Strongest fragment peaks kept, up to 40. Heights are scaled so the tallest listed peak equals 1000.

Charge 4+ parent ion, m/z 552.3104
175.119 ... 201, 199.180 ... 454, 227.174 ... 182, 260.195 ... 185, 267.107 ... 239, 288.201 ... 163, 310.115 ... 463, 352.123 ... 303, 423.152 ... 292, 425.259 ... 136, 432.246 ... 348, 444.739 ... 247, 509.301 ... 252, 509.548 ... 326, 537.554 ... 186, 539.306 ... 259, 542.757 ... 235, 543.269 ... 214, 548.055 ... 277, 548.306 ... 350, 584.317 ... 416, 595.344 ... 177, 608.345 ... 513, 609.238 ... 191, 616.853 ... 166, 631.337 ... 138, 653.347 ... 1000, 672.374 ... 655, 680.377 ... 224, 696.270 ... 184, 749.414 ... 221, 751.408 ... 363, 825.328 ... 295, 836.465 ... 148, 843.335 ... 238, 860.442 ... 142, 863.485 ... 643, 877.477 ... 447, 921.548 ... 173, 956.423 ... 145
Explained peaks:
175.119: y1
288.201: y2
425.259: y3
539.306: y4
653.347: y5
863.485: y7
432.246: y7(2+)
595.344: y15(3+)
509.301: y17(4+)
310.115: b2
608.345: b10(2+)
672.374: b11(2+)
749.414: y6-NH3
548.055: precursor-NH3(4+)
199.180: int(IL-CO)
227.174: int(IL)
509.548: y17(4+)+i
548.306: precursor-NH3(4+)+i
Peptide: (+43.01)-EHILELRPAIQPLNNHIR, 99%
PTMs: carbamylation on the N-terminus | Elemental formula: C97H160N32O27 | Error: -0.3 ppm | Bond coverage: 10 of 17 | From protein: Fibrillin-2 (FBN2, P35556) | Residues: 2816-2833 | Organism: Homo sapiens | Order not fixed by the main ion series: L4-I10, P12-L13

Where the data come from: Sample: Homo sapiens. Experimental condition: strain: U2OS; treatment: hydroxyurea; time: 24 h; extract: His10-SUMO-2 conjugate purification (denaturing). Digest: trypsin. Fragmentation: HCD.